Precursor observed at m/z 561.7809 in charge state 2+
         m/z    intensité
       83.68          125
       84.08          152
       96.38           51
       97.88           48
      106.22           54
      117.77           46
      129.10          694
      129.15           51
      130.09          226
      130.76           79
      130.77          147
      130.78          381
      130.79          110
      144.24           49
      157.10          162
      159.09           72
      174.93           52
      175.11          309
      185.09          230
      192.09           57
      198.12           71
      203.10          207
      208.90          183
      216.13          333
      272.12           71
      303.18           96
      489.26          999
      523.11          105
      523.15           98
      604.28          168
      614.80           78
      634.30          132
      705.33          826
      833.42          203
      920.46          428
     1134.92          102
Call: TTSKTDQRW
How sure: confident
Mods: none; Calculated monoisotopic mass: 1121.5465 Da; Matched intensity: 58%; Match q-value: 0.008; Protein match: Double-strand break repair protein MRE11 (MRE11, P49959); Location: 658-666; Organism: Homo sapiens; Stretches of unproven order: Q7-W9
Peak assignments:
84.08,imm(K-NH3)
159.09,imm(W)
175.11,a(2)
185.09,b(2)-H2O
198.12,SK-H2O internal
203.10,b(2)
216.13,SK internal
272.12,b(3)-H2O
489.26,y(3)
604.28,y(4)
634.30,b(6)
705.33,y(5)
833.42,y(6)
920.46,y(7)

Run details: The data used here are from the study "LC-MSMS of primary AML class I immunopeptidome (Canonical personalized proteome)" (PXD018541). This one is from Homo sapiens. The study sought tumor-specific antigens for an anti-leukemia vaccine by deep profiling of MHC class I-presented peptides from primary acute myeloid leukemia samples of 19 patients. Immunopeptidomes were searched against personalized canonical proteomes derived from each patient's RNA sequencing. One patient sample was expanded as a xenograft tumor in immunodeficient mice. The sample: material: leukemic blasts; clinical group: acute myeloid leukemia; extract: MHC class I peptides. No digest: the peptides were measured without adding a protease. Spectrometer: Q Exactive HF.